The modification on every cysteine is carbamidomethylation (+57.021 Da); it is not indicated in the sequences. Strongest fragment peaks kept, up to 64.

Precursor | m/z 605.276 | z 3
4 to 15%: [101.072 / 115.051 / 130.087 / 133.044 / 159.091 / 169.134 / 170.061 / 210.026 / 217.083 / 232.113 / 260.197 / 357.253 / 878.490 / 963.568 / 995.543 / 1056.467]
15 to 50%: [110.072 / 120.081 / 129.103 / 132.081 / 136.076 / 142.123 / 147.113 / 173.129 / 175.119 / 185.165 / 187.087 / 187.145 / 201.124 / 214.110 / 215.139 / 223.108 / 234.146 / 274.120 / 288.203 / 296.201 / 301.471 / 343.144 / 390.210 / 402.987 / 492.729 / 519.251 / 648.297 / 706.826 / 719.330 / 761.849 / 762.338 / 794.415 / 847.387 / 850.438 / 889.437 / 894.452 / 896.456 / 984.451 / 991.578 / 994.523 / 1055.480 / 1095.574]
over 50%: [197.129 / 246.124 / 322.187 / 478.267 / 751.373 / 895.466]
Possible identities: {"SWQDELAHQAEEGSAR": "99%"}
Modified residues: none
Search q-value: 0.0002
Observed mass: 1812.806 Da
Interpreted peaks: 246.12 (a2), 322.19 (int. LAH), 762.34 (y14-NH3^2), 847.39 (y8), 110.07 (imm. H), 984.45 (y9), 492.73 (y9^2), 274.12 (b2), 719.33 (y7), 175.12 (y1), 519.25 (y5), 1055.48 (y10), 706.83 (y13^2), 761.85 (y14-H2O^2), 390.21 (y4), 648.30 (y6), 101.07 (imm. Q), 159.09 (imm. W)

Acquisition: Organism of origin: Sus scrofa domesticus. Proteins were digested with trypsin. Precursors were fragmented using HCD; instrument: Q Exactive HF.